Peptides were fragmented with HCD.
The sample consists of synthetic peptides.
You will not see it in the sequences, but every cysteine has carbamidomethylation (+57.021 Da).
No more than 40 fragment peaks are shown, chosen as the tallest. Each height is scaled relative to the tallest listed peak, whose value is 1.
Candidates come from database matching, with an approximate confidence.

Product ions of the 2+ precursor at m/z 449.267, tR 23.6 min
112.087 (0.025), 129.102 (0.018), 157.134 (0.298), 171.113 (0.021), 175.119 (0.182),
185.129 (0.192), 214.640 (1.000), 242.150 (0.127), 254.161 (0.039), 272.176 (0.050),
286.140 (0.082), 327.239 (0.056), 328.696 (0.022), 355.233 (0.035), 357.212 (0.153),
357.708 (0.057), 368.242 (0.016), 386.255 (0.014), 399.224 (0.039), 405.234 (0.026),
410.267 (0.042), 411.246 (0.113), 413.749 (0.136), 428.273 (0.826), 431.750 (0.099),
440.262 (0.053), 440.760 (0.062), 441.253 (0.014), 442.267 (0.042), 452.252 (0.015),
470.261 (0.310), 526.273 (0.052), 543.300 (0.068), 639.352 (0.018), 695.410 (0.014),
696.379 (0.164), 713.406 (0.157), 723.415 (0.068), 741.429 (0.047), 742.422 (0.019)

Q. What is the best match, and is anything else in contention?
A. ALGLDPRR (prob. 0.99)

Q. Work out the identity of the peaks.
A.
* 112.09 = R-NH3 immonium
* 157.13 = a2
* 171.11 = int. LG
* 175.12 = y1
* 185.13 = b2
* 242.15 = b3
* 254.16 = int. PR
* 286.14 = int. GLD
* 327.24 = a4
* 328.70 = y5^2
* 355.23 = b4
* 399.22 = int. LGLD
* 405.23 = y7-NH3^2
* 411.25 = y3-NH3
* 413.75 = y7^2
* 428.27 = y3
* 440.26 = parent-H2O^2
* 442.27 = a5
* 452.25 = b5-H2O
* 470.26 = b5
* 526.27 = y4-NH3
* 543.30 = y4
* 639.35 = y5-NH3
* 696.38 = y6-NH3
* 713.41 = y6
* 723.42 = b7

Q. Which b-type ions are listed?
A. b2, b3, b4, b5 and b7.